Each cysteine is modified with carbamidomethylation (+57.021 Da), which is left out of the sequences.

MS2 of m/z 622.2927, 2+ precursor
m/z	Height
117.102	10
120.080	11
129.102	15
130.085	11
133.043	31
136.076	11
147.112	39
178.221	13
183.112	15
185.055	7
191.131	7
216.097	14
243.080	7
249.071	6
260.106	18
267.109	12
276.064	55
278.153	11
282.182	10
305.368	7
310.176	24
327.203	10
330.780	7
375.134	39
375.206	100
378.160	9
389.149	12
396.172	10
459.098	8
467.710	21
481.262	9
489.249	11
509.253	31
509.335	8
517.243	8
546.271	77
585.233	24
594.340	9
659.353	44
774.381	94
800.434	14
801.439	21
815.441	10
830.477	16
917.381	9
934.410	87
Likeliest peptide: [Gln->pyro-Glu]-QVVCDLGNPMK [firm]
PTMs: cyclisation to pyroglutamate on the N-terminus
Calculated mass: 1242.5737 Da
Share of listed intensity explained: 74%
Bonds covered: 9 of 10
Taxon: Homo sapiens
Assigned peaks:
147.11 → y(1)+
278.15 → y(2)+
375.21 → y(3)+
489.25 → y(4)+
546.27 → y(5)+
659.35 → y(6)+
774.38 → y(7)+
934.41 → y(8)+
467.71 → y(8)++
517.24 → y(9)++
310.18 → b(3)+
585.23 → b(5)+
129.10 → y(1)-H2O+
130.09 → y(1)-NH3+
917.38 → y(8)-NH3+
183.11 → a(2)+
282.18 → a(3)+
260.11 → internal VC
276.06 → internal CD
375.13 → internal VCD
389.15 → internal CDL
133.04 → imm. C(cam)

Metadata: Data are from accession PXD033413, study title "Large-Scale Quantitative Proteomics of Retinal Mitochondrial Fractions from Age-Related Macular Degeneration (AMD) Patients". The sample was sourced from Homo sapiens. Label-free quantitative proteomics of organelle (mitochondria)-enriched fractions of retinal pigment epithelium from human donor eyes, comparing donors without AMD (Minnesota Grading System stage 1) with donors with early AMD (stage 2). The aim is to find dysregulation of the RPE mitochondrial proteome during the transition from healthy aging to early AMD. Experimental condition: material: retinal pigment epithelium, organelle-enriched fraction; clinical group: early AMD (Minnesota Grading System stage 2). The peptides come from proteins digested with trypsin. Spectrometer: Orbitrap Fusion Lumos.